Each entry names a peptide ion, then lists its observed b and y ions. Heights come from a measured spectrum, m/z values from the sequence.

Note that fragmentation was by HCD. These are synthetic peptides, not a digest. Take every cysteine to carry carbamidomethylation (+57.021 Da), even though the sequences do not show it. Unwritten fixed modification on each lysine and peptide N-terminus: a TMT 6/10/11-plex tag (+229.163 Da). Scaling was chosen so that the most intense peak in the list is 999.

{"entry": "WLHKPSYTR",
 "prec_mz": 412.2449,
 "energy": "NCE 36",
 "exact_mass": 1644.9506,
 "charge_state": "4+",
 "peak_list": [[175.119, 310, "y1"], [276.167, 50, "y2"], [312.161, 130, "y5^2"], [333.700, 70, "b3^2"], [403.250, 10, "b6^3"], [416.250, 719, "b1"], [439.230, 150, "y3"], [490.790, 240, "y6^2"], [491.287, 150, "b8^3"], [512.329, 120, "b4^2"], [526.262, 490, "y4"], [529.334, 999, "b2"], [559.319, 50, "y7^2"], [604.371, 10, "b6^2"], [615.861, 10, "y8^2"], [623.315, 749, "y5"], [666.393, 70, "b3"]]}

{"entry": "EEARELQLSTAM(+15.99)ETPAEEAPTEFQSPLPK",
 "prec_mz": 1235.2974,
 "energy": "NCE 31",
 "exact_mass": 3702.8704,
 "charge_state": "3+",
 "peak_list": [[359.213, 48, "b1"], [376.276, 95, "y1"], [473.328, 999, "y2"], [488.255, 95, "b2"], [586.413, 48, "y3"], [683.465, 761, "y4"], [686.887, 285, "y10^2"], [722.406, 95, "y11^2"], [729.393, 95, "b11^2"], [770.497, 523, "y5"], [802.911, 95, "b12^2"], [867.432, 190, "b13^2"], [898.556, 238, "y6"], [917.956, 476, "b14^2"], [935.493, 190, "y15^2"], [957.520, 48, "b6"], [1002.001, 143, "b16^2"], [1045.624, 285, "y7"], [1066.523, 238, "b17^2"], [1085.579, 95, "b7"], [1131.044, 428, "b18^2"], [1166.562, 666, "b19^2"], [1174.667, 95, "y8"], [1198.663, 95, "b8"], [1275.715, 48, "y9"], [1285.695, 48, "b9"], [1330.134, 143, "b22^2"], [1372.767, 666, "y10"], [1403.668, 95, "b23^2"], [1443.804, 143, "y11"], [1457.780, 95, "b11"], [1467.697, 95, "b24^2"], [1511.214, 48, "b25^2"], [1572.847, 95, "y12"], [1834.905, 48, "b14"], [1869.980, 95, "y15"]]}

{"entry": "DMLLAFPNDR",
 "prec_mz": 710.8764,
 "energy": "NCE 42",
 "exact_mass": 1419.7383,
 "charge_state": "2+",
 "peak_list": [[175.119, 999, "y1"], [290.146, 70, "y2"], [345.197, 699, "b1"], [404.189, 20, "y3"], [476.238, 390, "b2"], [501.242, 160, "y4"], [589.322, 360, "b3"], [648.310, 50, "y5"], [702.406, 270, "b4"], [719.347, 60, "y6"], [773.443, 220, "b5"], [832.431, 40, "y7"], [920.511, 30, "b6"], [945.515, 20, "y8"], [1076.556, 70, "y9"]]}

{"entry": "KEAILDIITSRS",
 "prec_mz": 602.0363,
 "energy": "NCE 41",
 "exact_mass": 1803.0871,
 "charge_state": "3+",
 "peak_list": [[262.151, 20, "y2"], [294.218, 40, "b1^2"], [349.183, 30, "y3"], [358.739, 240, "b2^2"], [394.258, 310, "b3^2"], [450.231, 70, "y4"], [450.800, 170, "b4^2"], [507.342, 80, "b5^2"], [563.315, 90, "y5"], [564.855, 999, "b6^2"], [621.397, 170, "b7^2"], [676.399, 310, "y6"], [677.939, 40, "b8^2"], [716.471, 30, "b2"], [787.508, 40, "b3"], [791.426, 140, "y7"], [900.592, 30, "b4"], [904.510, 120, "y8"], [1017.594, 50, "y9"], [1088.631, 70, "y10"], [1128.703, 80, "b6"], [1217.674, 50, "y11"]]}

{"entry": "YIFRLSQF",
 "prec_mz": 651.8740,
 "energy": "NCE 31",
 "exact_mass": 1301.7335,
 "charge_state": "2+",
 "peak_list": [[166.086, 169, "y1"], [294.145, 169, "y2"], [381.177, 78, "y3"], [393.234, 636, "b1"], [405.247, 571, "b4^2"], [461.789, 117, "b5^2"], [505.305, 311, "b6^2"], [506.318, 610, "b2"], [569.335, 999, "b7^2"], [650.362, 169, "y5"], [653.386, 454, "b3"], [797.430, 558, "y6"], [910.515, 986, "y7"], [1009.603, 91, "b6"], [1137.662, 65, "b7"]]}

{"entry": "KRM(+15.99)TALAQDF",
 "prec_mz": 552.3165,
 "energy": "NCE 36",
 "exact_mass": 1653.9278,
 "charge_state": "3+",
 "peak_list": [[166.086, 999, "y1"], [281.113, 408, "y2"], [372.268, 56, "b2^2"], [409.172, 28, "y3"], [496.310, 28, "b4^2"], [531.828, 352, "b5^2"], [588.370, 619, "b6^2"], [623.889, 591, "b7^2"], [687.918, 295, "b8^2"], [745.432, 394, "b9^2"]]}